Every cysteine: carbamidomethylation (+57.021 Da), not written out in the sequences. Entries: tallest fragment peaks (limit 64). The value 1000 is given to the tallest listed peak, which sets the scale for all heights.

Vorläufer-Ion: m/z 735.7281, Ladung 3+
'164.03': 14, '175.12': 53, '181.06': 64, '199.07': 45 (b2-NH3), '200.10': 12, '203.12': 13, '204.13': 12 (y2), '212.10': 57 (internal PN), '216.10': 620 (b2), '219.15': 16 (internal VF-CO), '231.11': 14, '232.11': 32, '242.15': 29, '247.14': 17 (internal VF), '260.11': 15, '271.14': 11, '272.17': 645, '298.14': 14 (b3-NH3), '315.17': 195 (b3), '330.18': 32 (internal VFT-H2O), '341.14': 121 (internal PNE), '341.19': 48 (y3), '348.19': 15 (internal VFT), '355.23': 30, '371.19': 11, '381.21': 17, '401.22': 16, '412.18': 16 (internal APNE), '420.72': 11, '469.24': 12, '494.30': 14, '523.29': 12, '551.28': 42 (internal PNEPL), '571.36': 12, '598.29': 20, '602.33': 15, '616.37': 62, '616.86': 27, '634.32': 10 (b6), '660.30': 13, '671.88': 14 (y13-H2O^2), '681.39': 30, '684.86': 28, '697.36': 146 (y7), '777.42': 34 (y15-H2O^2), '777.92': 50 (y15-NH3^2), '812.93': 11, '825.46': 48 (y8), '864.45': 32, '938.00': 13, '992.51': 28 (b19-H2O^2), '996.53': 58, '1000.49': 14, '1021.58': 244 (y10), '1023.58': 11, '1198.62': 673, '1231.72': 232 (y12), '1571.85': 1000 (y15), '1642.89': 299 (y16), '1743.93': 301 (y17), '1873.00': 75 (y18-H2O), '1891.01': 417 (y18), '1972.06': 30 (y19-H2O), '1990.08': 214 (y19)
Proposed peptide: SQVFTAPNEPLPVKPSTAHGK [99%]
Modifications: none
Formula: C99H157N27O30
Calculated monoisotopic mass: 2204.1590 Da
Share of listed intensity explained: 68%
Bond coverage: 11 of 20
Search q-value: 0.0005
From protein: Microtubule-associated protein Jupiter (NEMVEDRAFT_v1g246076, A7SLR0)
Taxon: Nematostella vectensis
Precursor neutral mass: 2204.162 Da

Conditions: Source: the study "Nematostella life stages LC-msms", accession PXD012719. Species: Nematostella vectensis. Proteolytic enzyme: trypsin. Which instrument? Q Exactive. Fragment peaks have been charge-reduced to 1+ wherever their charge could be determined.